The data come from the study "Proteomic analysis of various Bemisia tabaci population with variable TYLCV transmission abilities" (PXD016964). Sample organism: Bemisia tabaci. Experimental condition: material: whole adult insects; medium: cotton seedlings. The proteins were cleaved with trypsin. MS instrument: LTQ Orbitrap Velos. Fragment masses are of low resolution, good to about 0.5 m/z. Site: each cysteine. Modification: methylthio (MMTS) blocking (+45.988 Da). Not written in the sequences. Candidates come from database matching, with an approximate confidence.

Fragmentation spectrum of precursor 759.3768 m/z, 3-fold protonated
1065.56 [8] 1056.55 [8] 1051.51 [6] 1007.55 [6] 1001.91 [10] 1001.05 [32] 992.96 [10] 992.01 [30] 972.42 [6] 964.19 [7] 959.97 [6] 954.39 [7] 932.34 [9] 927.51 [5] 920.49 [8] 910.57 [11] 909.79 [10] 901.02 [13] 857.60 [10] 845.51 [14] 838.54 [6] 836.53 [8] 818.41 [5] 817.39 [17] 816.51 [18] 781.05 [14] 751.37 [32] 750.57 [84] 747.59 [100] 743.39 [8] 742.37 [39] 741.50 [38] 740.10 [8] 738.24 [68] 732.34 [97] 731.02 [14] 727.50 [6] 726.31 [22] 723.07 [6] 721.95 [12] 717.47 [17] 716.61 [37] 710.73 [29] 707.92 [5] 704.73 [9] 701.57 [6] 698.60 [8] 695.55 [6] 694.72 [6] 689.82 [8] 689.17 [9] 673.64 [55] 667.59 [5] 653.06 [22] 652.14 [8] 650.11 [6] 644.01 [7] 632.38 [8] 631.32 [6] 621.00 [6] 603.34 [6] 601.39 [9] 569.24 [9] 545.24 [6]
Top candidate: EEAKEEKKPEM[+15.9949]DSKPVEEK 90%
Error: +8.6 ppm; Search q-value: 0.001; From protein: Neurofilament heavy polypeptide-like protein (A0A7S5HG90); Precursor neutral mass: 2275.109 Da; Order not fixed by the main ion series: E1-K4, P9-D12, S13-K14, P15-E17, E18-K19
Fragment matches:
m/z 569.24: b5-H2O
m/z 601.39: y5
m/z 653.06: y11²⁺
m/z 673.64: b11²⁺ or y17³⁺
m/z 716.61: y18³⁺ or y12²⁺
m/z 721.95: b12-H2O²⁺
m/z 731.02: b12²⁺
m/z 781.05: y13²⁺
m/z 816.51: y7
m/z 838.54: b14²⁺
m/z 845.51: y14²⁺
m/z 909.79: y15²⁺
m/z 972.42: b8
m/z 992.01: b17-H2O²⁺
m/z 1001.05: b17²⁺
m/z 1051.51: b9-H2O
m/z 1056.55: b18-H2O²⁺